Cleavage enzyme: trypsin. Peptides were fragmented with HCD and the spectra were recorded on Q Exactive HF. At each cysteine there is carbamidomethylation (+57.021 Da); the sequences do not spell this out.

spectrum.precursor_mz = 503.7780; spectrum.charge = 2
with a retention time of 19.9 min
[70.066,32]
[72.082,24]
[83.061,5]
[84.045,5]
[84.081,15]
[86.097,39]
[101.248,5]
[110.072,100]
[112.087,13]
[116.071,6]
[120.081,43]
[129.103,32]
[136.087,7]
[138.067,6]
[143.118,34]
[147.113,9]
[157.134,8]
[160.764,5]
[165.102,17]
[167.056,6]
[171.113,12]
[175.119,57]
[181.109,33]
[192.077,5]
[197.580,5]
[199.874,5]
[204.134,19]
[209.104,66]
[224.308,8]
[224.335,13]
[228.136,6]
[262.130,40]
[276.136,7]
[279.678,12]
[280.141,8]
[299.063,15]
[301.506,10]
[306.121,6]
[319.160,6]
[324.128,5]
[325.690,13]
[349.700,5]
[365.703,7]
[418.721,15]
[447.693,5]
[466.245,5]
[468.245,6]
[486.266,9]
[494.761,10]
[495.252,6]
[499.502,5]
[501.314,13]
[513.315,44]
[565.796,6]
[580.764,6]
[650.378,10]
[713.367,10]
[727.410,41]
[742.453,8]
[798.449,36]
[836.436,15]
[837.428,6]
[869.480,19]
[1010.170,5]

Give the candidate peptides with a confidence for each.
HAAPEGVAVR, 99%

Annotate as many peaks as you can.
y1 = 175.119, y5 = 501.314, y7 = 727.410, y8 = 798.449, y9 = 869.480, b2 = 209.104, b3 = 280.141, b3-H2O = 262.130, a2 = 181.109, int(VA-CO) = 143.118, int(VA) = 171.113, int(GVA) = 228.136, immonium P = 70.066, immonium V = 72.082, immonium E-H2O = 84.045, immonium H = 110.072, immonium R-NH3 = 112.087

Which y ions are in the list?
y1, y5, y7, y8 and y9.